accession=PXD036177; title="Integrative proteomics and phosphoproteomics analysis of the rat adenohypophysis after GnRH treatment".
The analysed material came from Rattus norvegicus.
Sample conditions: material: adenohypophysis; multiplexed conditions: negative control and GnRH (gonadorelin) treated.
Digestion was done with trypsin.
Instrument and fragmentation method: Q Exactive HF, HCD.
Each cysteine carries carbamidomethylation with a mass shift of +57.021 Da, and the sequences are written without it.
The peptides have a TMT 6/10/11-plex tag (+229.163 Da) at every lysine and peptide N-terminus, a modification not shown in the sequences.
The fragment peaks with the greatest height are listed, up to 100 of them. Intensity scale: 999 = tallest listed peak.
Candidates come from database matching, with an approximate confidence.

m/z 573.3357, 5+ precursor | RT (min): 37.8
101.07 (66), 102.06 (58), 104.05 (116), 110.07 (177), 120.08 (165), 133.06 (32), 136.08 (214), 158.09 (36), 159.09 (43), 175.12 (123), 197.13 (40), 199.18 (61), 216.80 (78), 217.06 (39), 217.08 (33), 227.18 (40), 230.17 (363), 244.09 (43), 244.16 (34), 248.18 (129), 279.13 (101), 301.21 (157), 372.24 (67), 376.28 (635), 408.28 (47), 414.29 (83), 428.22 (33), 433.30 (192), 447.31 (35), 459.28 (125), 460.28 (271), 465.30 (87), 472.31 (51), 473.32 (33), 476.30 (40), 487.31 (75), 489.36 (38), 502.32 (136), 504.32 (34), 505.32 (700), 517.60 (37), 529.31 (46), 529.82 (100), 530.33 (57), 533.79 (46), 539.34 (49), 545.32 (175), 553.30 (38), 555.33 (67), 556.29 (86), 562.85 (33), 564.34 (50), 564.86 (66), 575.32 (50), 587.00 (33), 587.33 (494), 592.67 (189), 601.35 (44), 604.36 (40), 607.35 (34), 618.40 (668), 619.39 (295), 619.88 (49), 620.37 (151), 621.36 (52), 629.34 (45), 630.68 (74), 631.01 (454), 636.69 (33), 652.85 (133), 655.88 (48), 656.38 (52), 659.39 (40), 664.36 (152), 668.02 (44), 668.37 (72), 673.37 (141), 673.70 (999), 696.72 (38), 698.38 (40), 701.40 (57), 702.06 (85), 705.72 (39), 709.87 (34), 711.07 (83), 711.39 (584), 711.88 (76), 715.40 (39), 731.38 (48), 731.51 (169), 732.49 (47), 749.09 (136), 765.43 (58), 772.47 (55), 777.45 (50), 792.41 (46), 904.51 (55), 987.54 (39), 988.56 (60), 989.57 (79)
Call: KVENEDMNKDQILLEK
P(correct): 0.99
PTMs: only the fixed ones
Calculated mass: 2861.6344 Da
Error: +2.7 ppm
Bonds covered: 13 of 15
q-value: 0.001
Order not fixed by the main ion series: K1-E3
Fragment assignments:
101.07 Imm-Q
102.06 Imm-E
104.05 Imm-M
199.18 IL-CO internal
227.18 IL internal
230.17 whole tag
244.09 EN internal
244.16 y2-H2O 2+
376.28 y1
408.28 b3 2+
465.30 b4 2+
472.31 NK internal
487.31 y2-H2O
505.32 y2
529.82 b5 2+
587.33 b6 2+
592.67 b9 3+
618.40 y3
631.01 b10 3+
652.85 b7 2+
673.70 b11 3+
709.87 b8 2+
711.39 b12 3+
715.40 NKDQ internal
749.09 b13 3+